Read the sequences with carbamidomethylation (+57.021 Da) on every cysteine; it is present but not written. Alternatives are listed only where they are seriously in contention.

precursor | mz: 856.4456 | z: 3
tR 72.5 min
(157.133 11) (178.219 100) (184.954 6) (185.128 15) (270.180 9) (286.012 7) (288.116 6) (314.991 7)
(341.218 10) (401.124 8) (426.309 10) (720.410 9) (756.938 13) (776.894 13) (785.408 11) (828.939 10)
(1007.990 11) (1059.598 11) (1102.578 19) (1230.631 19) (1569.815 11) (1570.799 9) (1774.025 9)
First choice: ALVGLVNDESPEIQAQCNK[+114.0429]VLR
Conf.: 0.90
Molecular formula: C108H183N33O37S
Calculated mass: 2566.3173 Da
Intensity explained: 42%
Bond coverage: 7 of 21
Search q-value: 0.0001
Protein: TELO2-interacting protein 1 homolog (TTI1, O43156)
Species: Homo sapiens
Precursor neutral mass: 2566.315 Da
Order not shown by the fragments: A1-L2, V3-G4, L5-V6, N7-E9, P11-I13, A15-R22
Peak annotations:
1102.578  y8
1230.631  y9
1569.815  y12
785.408  y12++
828.939  y13++
1007.990  y16++
185.128  b2
341.218  b4
776.894  y12-NH3++
157.133  a2
270.180  internal LVG

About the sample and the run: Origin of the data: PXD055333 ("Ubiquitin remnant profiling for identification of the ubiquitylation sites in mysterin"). Sample organism: Homo sapiens. Recorded for this sample: strain: HEK293T; material: cells; genotype: mysterin RING finger and ATPase mutant (H4014N/K2426A/K2775A) overexpression; extract: K-ε-GG ubiquitin remnant peptide enrichment. The proteins underwent trypsin digestion. Fragmentation: HCD; instrument: Orbitrap Fusion Lumos.